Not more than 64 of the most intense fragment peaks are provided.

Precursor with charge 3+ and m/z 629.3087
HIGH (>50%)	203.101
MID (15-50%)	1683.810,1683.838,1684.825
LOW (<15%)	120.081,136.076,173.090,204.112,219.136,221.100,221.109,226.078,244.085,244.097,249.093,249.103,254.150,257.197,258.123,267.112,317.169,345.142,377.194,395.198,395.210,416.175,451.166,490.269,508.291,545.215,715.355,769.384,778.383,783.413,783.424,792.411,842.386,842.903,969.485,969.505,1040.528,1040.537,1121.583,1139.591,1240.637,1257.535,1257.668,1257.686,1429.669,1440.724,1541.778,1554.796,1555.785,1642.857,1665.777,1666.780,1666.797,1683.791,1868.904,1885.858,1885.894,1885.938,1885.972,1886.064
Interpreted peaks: 203.10 is y2+ | 267.11 is b2+ | 395.20 is b3+ | 508.29 is b4+ | 783.41 is b6+ | 969.49 is b7+ | 1040.53 is b8+ | 1139.59 is b9+ | 1240.64 is b10+ | 1440.72 is b12+ | 1554.80 is b13+ | 1683.81 is b14+ | 249.10 is b2-H2O+ | 377.19 is b3-H2O+ | 490.27 is b4-H2O+ | 1121.58 is b9-H2O+ | 769.38 is b13-NH3++ | 1665.78 is b14-H2O+ | 1666.78 is b14-NH3+ | 1885.89 is p+ | 173.09 is internal TA | 258.12 is internal WA | 416.18 is internal TAEN | 120.08 is imm F | 1684.83 is b14+ isotope
Proposed sequence: EHKLQFWAVTAENEPS, probability 99%
Elemental formula: C85H124N22O27; Theoretical neutral mass: 1884.9006 Da; Share of listed intensity explained: 55%; Backbone bonds with an ion: 11 of 15; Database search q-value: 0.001; Protein match: Lysosomal acid glucosylceramidase (GBA1, P04062); Position in protein: 261-276; Species: Homo sapiens; Neutral mass: 1884.904 Da; Stretches of unproven order: E1-H2, Q5-F6, A11-E12, P15-S16

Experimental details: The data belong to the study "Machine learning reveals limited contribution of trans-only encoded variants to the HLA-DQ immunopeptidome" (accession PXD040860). Sample species: Homo sapiens. Experimental condition: run type: fraction series; strain: IHW09084; material: HLA-homozygous B lymphoblastoid cells; medium: RPMI with 15% fetal bovine serum and sodium pyruvate; extract: HLA-DQ-bound peptides (SPVL3 antibody affinity eluate); fraction: RP-HPLC fraction 22. There was no protease digestion in this experiment. MS/MS acquired on TripleTOF 5600.